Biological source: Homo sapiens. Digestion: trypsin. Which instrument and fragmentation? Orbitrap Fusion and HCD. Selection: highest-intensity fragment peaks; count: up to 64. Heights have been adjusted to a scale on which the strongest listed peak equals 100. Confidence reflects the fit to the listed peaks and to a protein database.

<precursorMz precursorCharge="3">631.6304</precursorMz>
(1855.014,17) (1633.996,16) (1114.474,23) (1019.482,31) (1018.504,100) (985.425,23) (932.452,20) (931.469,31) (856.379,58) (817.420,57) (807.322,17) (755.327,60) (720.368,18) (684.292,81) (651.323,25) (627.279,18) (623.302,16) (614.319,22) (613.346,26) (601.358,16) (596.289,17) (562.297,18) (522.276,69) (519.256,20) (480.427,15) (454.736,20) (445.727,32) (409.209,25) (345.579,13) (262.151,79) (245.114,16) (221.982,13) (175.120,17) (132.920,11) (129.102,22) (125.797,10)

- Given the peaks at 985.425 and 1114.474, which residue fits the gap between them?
  Between the peaks lies a gap of 129.049, matching glutamate (E), for which the residue mass is 129.043.

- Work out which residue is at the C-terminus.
  Arginine (R).

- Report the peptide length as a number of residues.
  16 residues.

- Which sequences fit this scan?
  {"RLHDEKEETAGSYDSR": "99%"}

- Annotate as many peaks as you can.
  175.120 → y1
262.151 → y2
627.279 → y5
684.292 → y6
755.327 → y7
856.379 → y8
985.425 → y9
1114.474 → y10
522.276 → b4
651.323 → b5
454.736 → b7 2+
519.256 → b8 2+
445.727 → b7-H2O 2+
1019.482 → b8-H2O
596.289 → b10-H2O 2+

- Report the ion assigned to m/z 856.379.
  That's y8 at m/z 856.379, in other words the last 8 residues (TAGSYDSR), charge 1+.

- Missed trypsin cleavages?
  Count: 2. Location: after R1 and K6.